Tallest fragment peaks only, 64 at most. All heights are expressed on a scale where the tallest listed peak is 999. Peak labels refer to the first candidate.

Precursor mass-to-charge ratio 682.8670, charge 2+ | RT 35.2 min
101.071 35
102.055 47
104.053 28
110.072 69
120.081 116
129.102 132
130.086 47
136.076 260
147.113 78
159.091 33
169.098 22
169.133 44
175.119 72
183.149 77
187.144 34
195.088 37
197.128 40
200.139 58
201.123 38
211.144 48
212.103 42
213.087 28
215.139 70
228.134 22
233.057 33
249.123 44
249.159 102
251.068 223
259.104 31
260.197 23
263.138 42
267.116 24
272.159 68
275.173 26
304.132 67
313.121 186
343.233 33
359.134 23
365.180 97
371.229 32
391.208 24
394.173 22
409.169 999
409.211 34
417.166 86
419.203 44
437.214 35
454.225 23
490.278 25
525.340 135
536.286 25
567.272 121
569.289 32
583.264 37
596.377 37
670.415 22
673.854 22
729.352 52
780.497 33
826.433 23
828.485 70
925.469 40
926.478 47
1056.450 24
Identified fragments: 147.113: y1 +K, 260.197: y2 +L, 525.340: y5 +PPA, 596.377: y6 +A, 780.497: y8 +AI, 259.104: b3 +GSN, 129.102: y1-18, 130.086: y1-17, 673.854: parent-18(2+), 136.076: immonium Y
Plausible peptides:
1) GSNYYAIAPPALK, probability 0.90
Elemental formula: C64H97N15O18
Explained intensity: 18%
Bonds covered: 6 of 12
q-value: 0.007
Precursor neutral mass: 1363.719 Da
Stretches of unproven order: G1-N3, A6-I7, P9-A11

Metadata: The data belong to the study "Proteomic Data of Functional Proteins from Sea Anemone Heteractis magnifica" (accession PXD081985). Experimental condition: organism: Heteractis magnifica; material: tentacle tissue. The digestion used trypsin. Instrument: Q Exactive (fragmentation by HCD).